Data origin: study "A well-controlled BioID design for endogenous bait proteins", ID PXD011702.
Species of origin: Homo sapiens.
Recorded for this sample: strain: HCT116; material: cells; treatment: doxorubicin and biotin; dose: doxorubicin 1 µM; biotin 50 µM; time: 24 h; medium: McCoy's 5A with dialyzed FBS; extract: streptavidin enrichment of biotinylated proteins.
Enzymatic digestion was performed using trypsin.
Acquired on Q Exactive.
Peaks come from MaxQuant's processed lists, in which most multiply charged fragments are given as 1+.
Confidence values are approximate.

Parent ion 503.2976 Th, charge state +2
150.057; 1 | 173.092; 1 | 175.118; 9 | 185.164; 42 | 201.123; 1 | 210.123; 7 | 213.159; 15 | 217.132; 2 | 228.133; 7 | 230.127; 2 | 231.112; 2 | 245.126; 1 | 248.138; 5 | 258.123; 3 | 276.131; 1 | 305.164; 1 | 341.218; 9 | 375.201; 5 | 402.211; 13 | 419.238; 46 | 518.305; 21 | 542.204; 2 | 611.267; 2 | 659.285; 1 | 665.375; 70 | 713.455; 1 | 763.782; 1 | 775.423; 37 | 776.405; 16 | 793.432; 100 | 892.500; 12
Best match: IVQFVPFR (99%)
Mods: none
Molecular formula: C50H76N12O10
Error: -0.1 ppm
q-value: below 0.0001
Specificity: one end was not made by the enzyme
Peak labels: {"175.118": "y_1 +R", "419.238": "y_3 +PF", "518.305": "y_4 +V", "665.375": "y_5 +F", "793.432": "y_6 +Q", "892.500": "y_7 +V", "213.159": "b_2 +IV", "341.218": "b_3 +Q", "402.211": "y_3-NH3", "776.405": "y_6-NH3", "185.164": "a_2", "217.132": "int(PF-CO)", "228.133": "int(VQ)", "245.126": "int(PF)", "248.138": "int(QF-CO)", "276.131": "int(QF)", "375.201": "int(VQF)"}